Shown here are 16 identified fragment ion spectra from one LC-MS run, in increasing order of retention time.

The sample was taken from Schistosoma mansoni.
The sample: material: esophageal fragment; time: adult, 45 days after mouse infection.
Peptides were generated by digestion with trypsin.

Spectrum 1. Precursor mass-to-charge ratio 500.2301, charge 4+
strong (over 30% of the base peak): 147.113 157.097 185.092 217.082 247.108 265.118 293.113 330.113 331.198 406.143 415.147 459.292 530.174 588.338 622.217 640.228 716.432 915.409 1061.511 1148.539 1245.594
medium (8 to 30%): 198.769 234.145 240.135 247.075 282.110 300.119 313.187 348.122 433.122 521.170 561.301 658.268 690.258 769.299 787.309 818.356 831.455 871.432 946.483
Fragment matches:
y1 +K	147.11
y2 +S	234.15
y3 +P	331.20
y4 +K	459.29
y5 +E	588.34
y6 +K	716.43
y7 +D	831.46
y8 +D	946.48
y9 +D	1061.51
y10 +S	1148.54
y11 +P	1245.59
b2 +EY	293.11
b5 +MDT	640.23
y3-18	313.19
y3-18(2+)	157.10
b3-18	406.14
b4-18	521.17
b5-18	622.22
a2	265.12
int. PS	185.09
int. DT	217.08
int. MD	247.08
int. PSD-18	282.11
int. PSD	300.12
int. MDT-18	330.11
int. MDT	348.12
int. PSDD	415.15
int. SDDD	433.12
int. PSDDD	530.17
int. PSDDDK	658.27
Candidate: EYMDTIPSDDDKEKPSK (confident)
Modified residues: none

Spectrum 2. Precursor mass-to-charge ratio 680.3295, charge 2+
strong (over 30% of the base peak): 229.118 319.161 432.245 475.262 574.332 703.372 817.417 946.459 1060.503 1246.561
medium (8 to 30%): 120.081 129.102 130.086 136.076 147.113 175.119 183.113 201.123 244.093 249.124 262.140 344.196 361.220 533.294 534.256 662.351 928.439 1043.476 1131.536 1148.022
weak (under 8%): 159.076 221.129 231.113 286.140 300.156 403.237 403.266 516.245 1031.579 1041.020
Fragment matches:
y1 +R	175.12
y3 +SV	361.22
y4 +N	475.26
y5 +V	574.33
y6 +E	703.37
y7 +N	817.42
y8 +E	946.46
y9 +N	1060.50
y10 +A	1131.54
y11 +D	1246.56
b2 +ID	229.12
b3 +A	300.16
y3-17	344.20
y9-17	1043.48
a2	201.12
int. NE	244.09
Candidate: IDANENEVNSVR (confident)
Modified residues: none

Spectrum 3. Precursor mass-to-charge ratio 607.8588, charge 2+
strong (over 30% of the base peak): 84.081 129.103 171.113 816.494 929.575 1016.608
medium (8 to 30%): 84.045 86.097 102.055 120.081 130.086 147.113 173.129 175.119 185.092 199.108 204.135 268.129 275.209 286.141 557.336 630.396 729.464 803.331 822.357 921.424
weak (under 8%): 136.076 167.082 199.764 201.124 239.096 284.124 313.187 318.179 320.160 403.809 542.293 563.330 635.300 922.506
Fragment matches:
y1 +K	147.11
y2 +K	275.21
y5 +NQL	630.40
y6 +V	729.46
y7 +S	816.49
y8 +L	929.58
y9 +S	1016.61
y10(2+) +P	557.34
b2 +TP	199.11
b3 +S	286.14
y1-18	129.10
y1-17	130.09
b3-18	268.13
b9-18	922.51
a2	171.11
int. PS-18	167.08
int. SL-28	173.13
int. PS	185.09
int. SL	201.12
imm. Q-17	84.05
imm. K-17	84.08
imm. L/I	86.10
Candidate: TPSLSVNQLKK (confident)
Modified residues: none

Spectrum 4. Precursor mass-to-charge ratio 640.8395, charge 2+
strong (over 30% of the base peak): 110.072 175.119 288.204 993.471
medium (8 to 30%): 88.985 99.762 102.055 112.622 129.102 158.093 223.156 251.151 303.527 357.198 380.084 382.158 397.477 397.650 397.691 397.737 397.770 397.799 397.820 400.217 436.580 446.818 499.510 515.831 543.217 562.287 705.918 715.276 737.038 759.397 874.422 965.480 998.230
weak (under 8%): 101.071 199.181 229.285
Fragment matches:
y1 +R	175.12
y2 +L	288.20
y6	759.40
y7 +D	874.42
b2 +HL	251.15
b8	993.47
y1-17	158.09
y3-17	400.22
a2	223.16
a8	965.48
imm. E	102.06
imm. H	110.07
Candidate: HLRDEVNELR (confident)
Modified residues: none

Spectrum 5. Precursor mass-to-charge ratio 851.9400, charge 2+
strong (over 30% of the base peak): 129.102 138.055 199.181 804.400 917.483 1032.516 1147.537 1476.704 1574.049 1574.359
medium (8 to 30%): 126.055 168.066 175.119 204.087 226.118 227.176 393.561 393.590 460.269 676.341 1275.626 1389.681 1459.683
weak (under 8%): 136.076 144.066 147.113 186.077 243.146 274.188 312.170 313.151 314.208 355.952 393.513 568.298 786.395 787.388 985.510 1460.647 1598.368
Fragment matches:
y1 +R	175.12
y2 +V	274.19
y3 +W	460.27
y5 +SE	676.34
y6 +Q	804.40
y7 +I	917.48
y8 +D	1032.52
y9 +D	1147.54
y10 +K	1275.63
y11 +N	1389.68
y12 +S	1476.70
b2 +II	227.18
b3 +S	314.21
b7	786.40
y12-17	1459.68
a2	199.18
int. NK	243.15
Candidate: IISNKDDIQSEWVR (confident)
Modified residues: none

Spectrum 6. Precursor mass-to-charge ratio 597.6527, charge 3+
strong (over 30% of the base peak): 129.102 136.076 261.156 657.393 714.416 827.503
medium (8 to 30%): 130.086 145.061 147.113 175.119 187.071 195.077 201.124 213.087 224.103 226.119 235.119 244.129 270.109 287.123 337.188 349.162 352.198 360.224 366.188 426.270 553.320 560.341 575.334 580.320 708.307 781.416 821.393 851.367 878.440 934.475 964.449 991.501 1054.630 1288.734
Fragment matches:
y1 +K	147.11
y2 +N	261.16
y3 +V	360.22
y5 +SL	560.34
y6 +P	657.39
y7 +G	714.42
y8 +I	827.50
y10 +NL	1054.63
y12 +PH	1288.73
b8	851.37
b9 +L	964.45
y1-18	129.10
y1-17	130.09
y2-17	244.13
b2-18	213.09
b3-18	270.11
int. SG	145.06
int. SL	201.12
int. QP	226.12
int. PH	235.12
int. PHN	349.16
int. PHNLI	575.33
Candidate: [Acetyl]-TSGSQPHNLIGPSLVNK (confident)
Modified residues: acetylation on the N-terminus

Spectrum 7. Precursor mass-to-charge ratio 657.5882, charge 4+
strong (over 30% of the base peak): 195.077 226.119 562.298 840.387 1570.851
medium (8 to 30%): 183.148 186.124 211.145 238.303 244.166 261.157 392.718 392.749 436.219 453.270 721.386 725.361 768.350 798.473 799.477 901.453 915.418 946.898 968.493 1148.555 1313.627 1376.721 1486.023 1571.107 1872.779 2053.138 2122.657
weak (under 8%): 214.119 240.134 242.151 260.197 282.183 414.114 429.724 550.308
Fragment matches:
y2 +NK	261.16
y6	768.35
y7 +F	915.42
b4	562.30
b5 +Y	725.36
b6 +D	840.39
b7 +K	968.49
int. API	282.18
Candidate: RLYEYDKNVAPILHFYESQNK (fairly confident)
Modified residues: none

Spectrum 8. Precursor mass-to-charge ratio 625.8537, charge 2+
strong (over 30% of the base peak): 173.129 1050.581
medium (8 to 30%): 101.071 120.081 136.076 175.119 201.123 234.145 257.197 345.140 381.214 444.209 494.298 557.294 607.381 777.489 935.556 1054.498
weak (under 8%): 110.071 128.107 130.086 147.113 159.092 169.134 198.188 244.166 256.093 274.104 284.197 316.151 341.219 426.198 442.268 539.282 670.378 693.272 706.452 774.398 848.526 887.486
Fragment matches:
y1 +K	147.11
y2 +S	234.15
y3 +F	381.21
y4 +L	494.30
y5 +I	607.38
y6 +V	706.45
y7 +A	777.49
y8 +A	848.53
y9 +S	935.56
y10 +D	1050.58
b2 +TV	201.12
b3 +D	316.15
y1-17	130.09
a2	173.13
int. DSA-18	256.09
int. DSA	274.10
int. AVI	284.20
int. DSAA	345.14
imm. F	120.08
Candidate: TVDSAAVILFSK (confident)
Modified residues: none

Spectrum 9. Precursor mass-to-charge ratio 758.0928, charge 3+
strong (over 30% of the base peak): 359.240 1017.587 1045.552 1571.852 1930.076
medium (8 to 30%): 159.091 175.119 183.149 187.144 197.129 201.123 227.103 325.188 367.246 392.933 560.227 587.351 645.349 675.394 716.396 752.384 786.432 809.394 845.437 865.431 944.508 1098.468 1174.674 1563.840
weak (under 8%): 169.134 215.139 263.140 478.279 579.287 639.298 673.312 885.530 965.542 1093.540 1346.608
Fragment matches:
y1 +R	175.12
y3 +AL	359.24
y5 +ID	587.35
y6 +E	716.40
y7 +E	845.44
y8 +V	944.51
y9 +T	1045.55
y14	1563.84
y17 +PLR	1930.08
y17(2+)	965.54
b2 +LT	215.14
b9	1017.59
b2-18	197.13
b3-18	325.19
b8-18	885.53
a2	187.14
int. TV	201.12
int. PLR	367.25
int. PLRPPN	675.39
Candidate: LTQPLRPPNPLTVEEIDALR (confident)
Modified residues: none
Probable co-eluting peptide: HAAGIEESSESPVLIIEFESK (3+), giving b6 579.29, y5 639.30, y6 752.38, b11 1098.47, y10 1174.67

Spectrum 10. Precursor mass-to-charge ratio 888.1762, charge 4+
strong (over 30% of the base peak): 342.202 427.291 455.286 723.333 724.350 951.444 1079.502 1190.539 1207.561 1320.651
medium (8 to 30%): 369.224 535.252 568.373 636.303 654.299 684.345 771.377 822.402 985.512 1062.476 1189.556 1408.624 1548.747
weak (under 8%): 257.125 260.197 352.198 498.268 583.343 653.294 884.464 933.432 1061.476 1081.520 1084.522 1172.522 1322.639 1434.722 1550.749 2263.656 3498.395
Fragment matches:
y3 +PPR	369.22
y4 +E	498.27
y5 +W	684.35
y6 +S	771.38
y7 +L	884.46
y8 +T	985.51
b6	724.35
b13	1408.62
y3-17	352.20
Candidate: ARHPFDPPSGMSQPTVENVTDDSVTLSWEPPR (fairly confident)
Modified residues: none
Probable co-eluting peptide: LIDIIQQEVSTC[Carbamidomethyl]DLK (2+), giving y2 260.20, b3 342.20, b4 455.29, y4 535.25, b5 568.37, y5 636.30, y6 723.33, y7 822.40, y8 951.44, y9 1079.50, y10 1207.56, y11 1320.65, y13 1548.75

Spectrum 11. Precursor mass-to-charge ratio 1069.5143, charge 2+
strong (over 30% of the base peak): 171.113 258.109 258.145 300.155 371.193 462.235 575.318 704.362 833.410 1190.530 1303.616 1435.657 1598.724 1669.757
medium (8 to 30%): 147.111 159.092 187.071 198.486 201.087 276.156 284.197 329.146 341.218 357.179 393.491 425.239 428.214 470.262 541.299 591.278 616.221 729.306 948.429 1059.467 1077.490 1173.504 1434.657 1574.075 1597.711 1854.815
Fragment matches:
y1 +K	147.11
y2 +E	276.16
y3 +W	462.24
y4 +L	575.32
y6 +EE	833.41
y7 +D	948.43
y9 +NQ	1190.53
y10 +L	1303.62
y12 +YM	1597.71
y15 +GEA	1854.82
b2 +AV	171.11
b3 +I	284.20
b4 +G	341.22
b5 +E	470.26
b6 +A	541.30
b7 +Y	704.36
b13	1434.66
y2-18	258.15
y8-17	1059.47
y9-17	1173.50
int. GE	187.07
int. EA	201.09
int. GEA	258.11
int. IGE	300.16
int. IGEA	371.19
imm. W	159.09
Candidate: AVIGEAYMLNQDEELWEK (confident)
Modified residues: none

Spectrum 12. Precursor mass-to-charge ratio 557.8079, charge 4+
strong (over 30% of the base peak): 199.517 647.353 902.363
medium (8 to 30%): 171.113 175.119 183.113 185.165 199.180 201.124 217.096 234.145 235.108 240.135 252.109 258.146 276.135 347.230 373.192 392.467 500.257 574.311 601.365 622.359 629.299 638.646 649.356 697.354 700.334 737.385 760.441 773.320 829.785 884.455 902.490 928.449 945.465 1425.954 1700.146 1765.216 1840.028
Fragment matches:
y5	647.35
y6 +I	760.44
b5	500.26
b6 +E	629.30
b7 +A	700.33
b9 +VE	928.45
y2-17	258.15
int. IMQ	373.19
Candidate: RGGQTEAVEKIEGIIMQLQK (fairly confident)
Modified residues: none

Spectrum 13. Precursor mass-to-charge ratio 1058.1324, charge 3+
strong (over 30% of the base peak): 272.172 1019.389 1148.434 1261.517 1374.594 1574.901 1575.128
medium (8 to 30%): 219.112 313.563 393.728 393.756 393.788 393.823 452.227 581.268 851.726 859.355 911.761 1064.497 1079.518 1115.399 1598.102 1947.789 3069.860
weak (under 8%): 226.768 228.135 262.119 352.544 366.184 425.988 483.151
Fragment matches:
y3 +YNR	452.23
y4 +E	581.27
y6 +YD	859.36
y7 +C[Carbamidomethyl]	1019.39
y8 +E	1148.43
y9 +L	1261.52
y10 +L	1374.59
b2 +FA	219.11
b3 +F	366.18
b9	1079.52
int. LN	228.14
int. NF	262.12
Candidate: FAFQKDDLNFDDDQVLLEC[Carbamidomethyl]YDEYNR (fairly confident)
Modified residues: carbamidomethylation on C19

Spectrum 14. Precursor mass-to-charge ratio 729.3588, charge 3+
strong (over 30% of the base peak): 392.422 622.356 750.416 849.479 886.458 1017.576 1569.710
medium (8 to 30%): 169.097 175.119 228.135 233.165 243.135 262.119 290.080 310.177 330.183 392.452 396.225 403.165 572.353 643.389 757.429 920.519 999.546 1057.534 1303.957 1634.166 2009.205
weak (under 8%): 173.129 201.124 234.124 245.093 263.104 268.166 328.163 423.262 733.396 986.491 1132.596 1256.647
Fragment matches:
y2 +YK	310.18
y3 +L	423.26
y5 +AQ	622.36
y6 +Q	750.42
y7 +V	849.48
y8 +A	920.52
y9 +P	1017.58
y10 +D	1132.60
y6-17	733.40
int. PAV	268.17
int. QAQ	328.16
int. PAVQ	396.23
int. C[Carbamidomethyl]EL	403.17
Candidate: GGYC[Carbamidomethyl]ELLNFDPAVQAQLYK (fairly confident)
Modified residues: carbamidomethylation on C4

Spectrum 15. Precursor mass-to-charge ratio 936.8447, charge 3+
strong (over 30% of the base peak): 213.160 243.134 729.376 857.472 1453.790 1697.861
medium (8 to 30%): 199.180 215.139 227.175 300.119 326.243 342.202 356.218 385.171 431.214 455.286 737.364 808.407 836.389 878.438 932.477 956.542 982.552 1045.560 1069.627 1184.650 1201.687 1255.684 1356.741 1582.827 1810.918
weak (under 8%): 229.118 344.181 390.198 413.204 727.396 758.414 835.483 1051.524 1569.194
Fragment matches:
y3 +QDK	390.20
y6 +PLE	729.38
y7 +K	857.47
y8 +V	956.54
y9 +L	1069.63
y10 +D	1184.65
y11 +A	1255.68
y12 +T	1356.74
y13 +P	1453.79
y13(2+)	727.40
y14 +E	1582.83
y15 +D	1697.86
b2 +VL	213.16
b3 +L	326.24
b4 +E	455.29
int. LL-28	199.18
int. LE-28	215.14
int. LL	227.18
int. LD	229.12
int. LE	243.13
int. LLD	342.20
int. TEL	344.18
int. LLE	356.22
int. PTAD	385.17
int. ELST	431.21
Candidate: VLLELSTELLDEPTADLVKPLEQDK (confident)
Modified residues: none

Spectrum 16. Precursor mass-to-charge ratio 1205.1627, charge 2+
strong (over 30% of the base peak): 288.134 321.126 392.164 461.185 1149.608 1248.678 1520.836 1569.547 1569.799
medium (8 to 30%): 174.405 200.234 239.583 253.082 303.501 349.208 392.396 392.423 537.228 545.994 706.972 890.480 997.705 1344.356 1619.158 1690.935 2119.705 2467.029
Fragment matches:
y3 +TTK	349.21
y13	1149.61
y14 +V	1248.68
b2 +[Acetyl]-MF	321.13
b3 +A	392.16
b8	890.48
b4-18	461.19
Candidate: [Acetyl]-MFASLKGLSAIVTGGSSGLGLATTK (fairly confident)
Modified residues: acetylation on the N-terminus